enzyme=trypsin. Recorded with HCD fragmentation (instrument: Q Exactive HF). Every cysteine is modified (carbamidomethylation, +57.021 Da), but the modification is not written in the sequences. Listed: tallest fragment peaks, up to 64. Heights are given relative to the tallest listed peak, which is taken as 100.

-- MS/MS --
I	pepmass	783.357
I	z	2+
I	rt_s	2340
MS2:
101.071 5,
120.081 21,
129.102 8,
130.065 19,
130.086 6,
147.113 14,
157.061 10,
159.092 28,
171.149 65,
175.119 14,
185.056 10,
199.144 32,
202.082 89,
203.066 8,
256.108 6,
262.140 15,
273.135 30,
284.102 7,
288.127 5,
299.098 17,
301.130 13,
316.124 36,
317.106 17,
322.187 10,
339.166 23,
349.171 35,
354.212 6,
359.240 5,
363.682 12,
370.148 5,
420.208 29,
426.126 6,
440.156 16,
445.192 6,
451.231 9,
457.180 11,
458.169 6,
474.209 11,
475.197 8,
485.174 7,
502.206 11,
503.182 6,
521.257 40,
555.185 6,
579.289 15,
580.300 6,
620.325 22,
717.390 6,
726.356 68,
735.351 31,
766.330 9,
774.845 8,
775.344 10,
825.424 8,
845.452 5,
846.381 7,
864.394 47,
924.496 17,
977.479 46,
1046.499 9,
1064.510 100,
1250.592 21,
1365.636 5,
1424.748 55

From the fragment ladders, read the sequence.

The precursor m/z of 783.357 at charge 2+ translates to a neutral mass of 1564.699 Da.

y series, read from the C-terminus, beginning at water plus a proton (19.018):
y1 147.113: +128.095 = K
y2 262.140: +115.027 = D
y3 349.171: +87.031 = S
y4 420.208: +71.037 = A
y5 521.257: +101.049 = T
y6 620.325: +99.068 = V
y7 735.351: +115.026 = D
y8 864.394: +129.043 = E
y9 977.479: +113.085 = L/I
y10 1064.510: +87.031 = S
y11 1250.592: +186.082 = W
End of the y ladder to MH+: 315.11 = tentatively E + W, order unknown

Stepping through the b ions from the N-terminus, beginning from a proton (1.007):
b2 202.082: +201.075 = tentatively N + S, order unknown
b3 316.124: +114.042 = N
b4 502.206: +186.082 = W

The steps fix <201.075>NWSLEDVTASDK, where a mass stands for residues that they leave open. Each L may be isoleucine.

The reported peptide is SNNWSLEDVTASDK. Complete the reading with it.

SN weighs 201.075, for the gap of 201.075.
Calculated mass 1564.701 Da; observed 1564.699 Da.

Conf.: 99%
Peaks accounted for:
129.102 y1-H2O
130.086 y1-NH3
147.113 y1
159.092 W immonium
185.056 b2-NH3
202.082 b2
203.066 int SD
262.140 y2
273.135 int NW-CO
288.127 a3
299.098 b3-NH3
301.130 int NW
316.124 b3
349.171 y3
420.208 y4
445.192 int SLED
474.209 a4
485.174 b4-NH3
502.206 b4
521.257 y5
620.325 y6
735.351 y7
774.845 prec-NH3^2
775.344 prec-NH3^2 M+1
846.381 y8-H2O
864.394 y8
977.479 y9
1046.499 y10-H2O
1064.510 y10
1250.592 y11